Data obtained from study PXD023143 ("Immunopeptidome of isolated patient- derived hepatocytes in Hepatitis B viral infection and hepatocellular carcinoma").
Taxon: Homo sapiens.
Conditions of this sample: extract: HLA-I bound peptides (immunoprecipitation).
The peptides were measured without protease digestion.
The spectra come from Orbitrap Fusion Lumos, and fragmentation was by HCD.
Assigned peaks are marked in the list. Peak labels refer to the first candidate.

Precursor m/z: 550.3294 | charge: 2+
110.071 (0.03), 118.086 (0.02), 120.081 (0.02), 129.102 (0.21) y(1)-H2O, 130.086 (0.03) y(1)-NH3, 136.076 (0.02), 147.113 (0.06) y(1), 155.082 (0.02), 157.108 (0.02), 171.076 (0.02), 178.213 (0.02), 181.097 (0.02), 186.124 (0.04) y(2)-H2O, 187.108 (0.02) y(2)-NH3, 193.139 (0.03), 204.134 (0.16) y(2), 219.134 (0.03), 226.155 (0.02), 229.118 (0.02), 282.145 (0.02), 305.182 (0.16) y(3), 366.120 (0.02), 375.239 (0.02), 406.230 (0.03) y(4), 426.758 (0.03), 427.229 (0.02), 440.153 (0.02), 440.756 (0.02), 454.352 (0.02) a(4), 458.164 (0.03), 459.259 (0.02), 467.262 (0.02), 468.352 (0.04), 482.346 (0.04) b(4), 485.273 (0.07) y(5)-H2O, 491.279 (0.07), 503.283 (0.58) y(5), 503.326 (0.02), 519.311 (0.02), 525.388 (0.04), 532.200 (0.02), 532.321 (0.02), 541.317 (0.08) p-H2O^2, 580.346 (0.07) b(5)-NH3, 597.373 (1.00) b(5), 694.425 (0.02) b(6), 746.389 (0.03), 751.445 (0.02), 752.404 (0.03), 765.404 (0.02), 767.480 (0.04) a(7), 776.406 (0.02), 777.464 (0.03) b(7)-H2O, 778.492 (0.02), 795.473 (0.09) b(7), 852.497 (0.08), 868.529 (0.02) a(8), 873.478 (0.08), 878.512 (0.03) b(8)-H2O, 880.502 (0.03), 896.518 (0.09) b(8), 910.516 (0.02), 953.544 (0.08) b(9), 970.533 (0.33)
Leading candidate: RIIVDPTTGK
P(correct): 99%
Formula: C48H86N14O15
Theoretical neutral mass: 1098.6397 Da
Error: +4.1 ppm
Explained intensity: 68%
Organism: Homo sapiens
Neutral mass: 1098.644 Da
Order not fixed by the main ion series: R1-V4